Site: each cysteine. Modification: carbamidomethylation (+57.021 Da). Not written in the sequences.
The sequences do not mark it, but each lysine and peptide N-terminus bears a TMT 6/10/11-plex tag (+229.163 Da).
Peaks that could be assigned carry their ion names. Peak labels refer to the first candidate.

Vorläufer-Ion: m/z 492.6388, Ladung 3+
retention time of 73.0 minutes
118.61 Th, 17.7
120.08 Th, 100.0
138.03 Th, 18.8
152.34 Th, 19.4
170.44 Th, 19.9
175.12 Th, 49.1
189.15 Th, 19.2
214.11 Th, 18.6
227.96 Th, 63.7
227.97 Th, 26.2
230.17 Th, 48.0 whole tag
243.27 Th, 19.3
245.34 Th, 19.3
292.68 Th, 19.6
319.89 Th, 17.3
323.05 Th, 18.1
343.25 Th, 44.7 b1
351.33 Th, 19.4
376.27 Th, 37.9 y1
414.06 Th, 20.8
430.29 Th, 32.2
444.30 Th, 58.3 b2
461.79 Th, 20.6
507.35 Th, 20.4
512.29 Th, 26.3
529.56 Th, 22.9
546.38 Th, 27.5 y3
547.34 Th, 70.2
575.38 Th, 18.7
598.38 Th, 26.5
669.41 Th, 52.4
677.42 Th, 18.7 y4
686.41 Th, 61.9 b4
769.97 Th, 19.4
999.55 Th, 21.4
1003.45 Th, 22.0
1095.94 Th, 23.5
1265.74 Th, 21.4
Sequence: ITNQLMGLK
Confidence in the match: 0.99
Modified residues: only the fixed ones
Theoretical neutral mass: 1474.8947 Da
Intensity explained: 25%
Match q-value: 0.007
Measured neutral mass: 1474.895 Da
Order taken from the database: N3-Q4, G7-L8

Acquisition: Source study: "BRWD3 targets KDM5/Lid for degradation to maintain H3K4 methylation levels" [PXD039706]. This sample is of Drosophila melanogaster origin. Recorded for this sample: material: embryos; time: 18-24 h after egg laying; extract: anti-HA immunoprecipitation; mixed conditions: BRWD3-HA IP and Oregon-R control IP, 3 replicates each. The enzyme used for digestion was trypsin. Fragmentation: HCD; instrument: Orbitrap Fusion.